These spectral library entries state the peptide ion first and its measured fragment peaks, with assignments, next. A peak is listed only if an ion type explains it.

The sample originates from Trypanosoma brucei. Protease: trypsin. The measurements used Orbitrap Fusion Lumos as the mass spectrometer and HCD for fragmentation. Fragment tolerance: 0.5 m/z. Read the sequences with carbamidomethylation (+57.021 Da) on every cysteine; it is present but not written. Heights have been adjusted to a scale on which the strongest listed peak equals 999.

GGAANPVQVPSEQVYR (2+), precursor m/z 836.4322
peak 157.12 / 172 <y1-H2O>
peak 158.10 / 270 <a3 or y1-NH3>
peak 175.12 / 638 <y1>
peak 186.16 / 396 <b3>
peak 229.16 / 315 <a4>
peak 257.14 / 168 <b4>
peak 343.23 / 173 <a5>
peak 354.21 / 240 <b5-NH3>
peak 437.26 / 305 <y3>
peak 827.76 / 281 <p-H2O^2>
peak 878.53 / 999 <y7>
peak 879.53 / 645 <y7 isotope>
peak 977.58 / 373 <y8>
peak 1105.62 / 395 <y9>
peak 1106.68 / 263 <y9 isotope>
peak 1301.78 / 623 <y11>
peak 1302.78 / 568 <y11 isotope>
How sure: 99%

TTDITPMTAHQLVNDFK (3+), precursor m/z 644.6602
peak 175.15 / 999 <a2>
peak 185.23 / 498 <b2-H2O>
peak 203.20 / 405 <b2>
peak 294.29 / 810 <y2>
peak 300.20 / 566 <b3-H2O>
peak 318.21 / 493 <b3>
peak 409.29 / 186 <y3>
peak 413.29 / 185 <b4-H2O>
peak 431.30 / 207 <b4>
peak 523.35 / 306 <y4>
peak 587.02 / 227 <y10^2>
peak 599.40 / 253 <b11^2>
peak 622.29 / 257 <y5>
peak 700.93 / 471 <y12^2>
peak 735.47 / 236 <y6>
peak 751.60 / 239 <y13^2>
peak 863.50 / 238 <y7>
peak 1000.60 / 326 <y8>
peak 1001.62 / 190 <y8 isotope>
peak 1071.69 / 182 <y9>
peak 1172.71 / 216 <y10>
peak 1400.80 / 270 <y12>
peak 1401.79 / 226 <y12 isotope>
How sure: 99%

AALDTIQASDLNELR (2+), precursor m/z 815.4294
peak 143.12 / 172 <b2>
peak 175.22 / 273 <y1>
peak 228.20 / 239 <a3>
peak 256.16 / 172 <b3>
peak 288.21 / 250 <y2>
peak 371.26 / 197 <b4>
peak 454.30 / 257 <b5-H2O>
peak 472.30 / 235 <b5>
peak 567.35 / 214 <b6-H2O>
peak 644.44 / 516 <y5>
peak 759.47 / 162 <y6>
peak 846.52 / 459 <y7>
peak 847.49 / 152 <y7 isotope>
peak 917.56 / 785 <y8>
peak 918.55 / 265 <y8 isotope>
peak 1027.57 / 275 <y9-H2O>
peak 1028.56 / 479 <y9-NH3>
peak 1029.57 / 213 <y9-NH3 isotope>
peak 1045.63 / 999 <y9>
peak 1046.63 / 383 <y9 isotope>
peak 1158.73 / 399 <y10>
peak 1159.68 / 182 <y10 isotope>
peak 1259.73 / 288 <y11>
peak 1260.74 / 149 <y11 isotope>
peak 1374.76 / 249 <y12>
peak 1375.75 / 152 <y12 isotope>
How sure: 99%